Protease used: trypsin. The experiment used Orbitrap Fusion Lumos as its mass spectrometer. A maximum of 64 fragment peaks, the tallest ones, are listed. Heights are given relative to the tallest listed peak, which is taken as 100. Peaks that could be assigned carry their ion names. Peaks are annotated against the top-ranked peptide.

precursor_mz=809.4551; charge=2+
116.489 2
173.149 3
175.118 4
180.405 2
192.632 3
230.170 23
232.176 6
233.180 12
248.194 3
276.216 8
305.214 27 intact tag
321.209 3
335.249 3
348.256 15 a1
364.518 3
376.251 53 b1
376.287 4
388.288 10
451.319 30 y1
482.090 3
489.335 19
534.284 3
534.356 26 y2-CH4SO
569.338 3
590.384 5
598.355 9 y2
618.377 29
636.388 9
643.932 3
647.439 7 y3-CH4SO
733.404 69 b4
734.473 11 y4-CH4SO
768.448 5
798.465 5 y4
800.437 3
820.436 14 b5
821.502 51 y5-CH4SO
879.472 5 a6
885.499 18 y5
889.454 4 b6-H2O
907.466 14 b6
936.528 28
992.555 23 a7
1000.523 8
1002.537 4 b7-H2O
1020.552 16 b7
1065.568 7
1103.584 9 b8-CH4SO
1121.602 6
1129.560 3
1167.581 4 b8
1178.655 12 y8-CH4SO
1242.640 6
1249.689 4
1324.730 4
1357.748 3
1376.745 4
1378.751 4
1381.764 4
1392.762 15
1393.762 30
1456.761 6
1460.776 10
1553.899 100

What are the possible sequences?
  [TMTpro]-AEEVSSLM[Oxidation]K[TMTpro]	almost certain

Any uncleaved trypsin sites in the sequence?
No missed sites.

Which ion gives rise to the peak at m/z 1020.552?
m/z 1020.552 is b7: the first 7 residues (AEEVSSL), charge 1+.